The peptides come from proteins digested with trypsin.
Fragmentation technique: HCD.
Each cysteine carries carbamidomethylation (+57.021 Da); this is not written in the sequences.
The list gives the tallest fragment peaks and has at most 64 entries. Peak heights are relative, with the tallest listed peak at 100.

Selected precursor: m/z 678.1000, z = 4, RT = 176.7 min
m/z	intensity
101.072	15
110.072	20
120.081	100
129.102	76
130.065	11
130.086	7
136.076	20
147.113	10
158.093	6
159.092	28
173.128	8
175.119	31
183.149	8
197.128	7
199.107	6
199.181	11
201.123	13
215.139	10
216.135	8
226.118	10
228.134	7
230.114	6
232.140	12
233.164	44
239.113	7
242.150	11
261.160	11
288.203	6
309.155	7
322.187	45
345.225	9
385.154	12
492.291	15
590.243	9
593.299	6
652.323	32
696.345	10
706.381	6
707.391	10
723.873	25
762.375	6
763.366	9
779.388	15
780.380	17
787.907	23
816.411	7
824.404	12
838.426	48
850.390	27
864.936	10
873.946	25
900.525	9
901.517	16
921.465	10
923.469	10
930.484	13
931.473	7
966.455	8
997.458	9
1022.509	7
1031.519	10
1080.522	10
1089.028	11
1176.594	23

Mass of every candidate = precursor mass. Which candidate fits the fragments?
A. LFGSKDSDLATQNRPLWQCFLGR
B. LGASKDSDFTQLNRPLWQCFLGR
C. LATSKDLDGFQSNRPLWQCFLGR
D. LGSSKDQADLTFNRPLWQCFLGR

Candidate A, LFGSKDSDLATQNRPLWQCFLGR.

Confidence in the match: 0.90
Ion assignments: 120.08 (immonium F) | 838.43 (y13^2+) | 233.16 (a2) | 652.32 (y5) | 175.12 (y1) | 159.09 (immonium W) | 850.39 (b8) | 873.95 (y14^2+) | 723.87 (y11^2+) | 787.91 (y12^2+) | 1176.59 (y9) | 780.38 (y6) | 101.07 (immonium Q) | 779.39 (y12-NH3^2+) | 492.29 (y4) | 930.48 (y15^2+) | 232.14 (y2) | 1089.03 (y18^2+) | 261.16 (b2) | 864.94 (y14-H2O^2+) | 1031.52 (y17^2+) | 1080.52 (y18-NH3^2+) | 345.23 (y3) | 966.46 (y7) | 216.14 (internal SK) | 1022.51 (y17-H2O^2+) | 158.09 (y1-NH3) | 230.11 (internal TQ)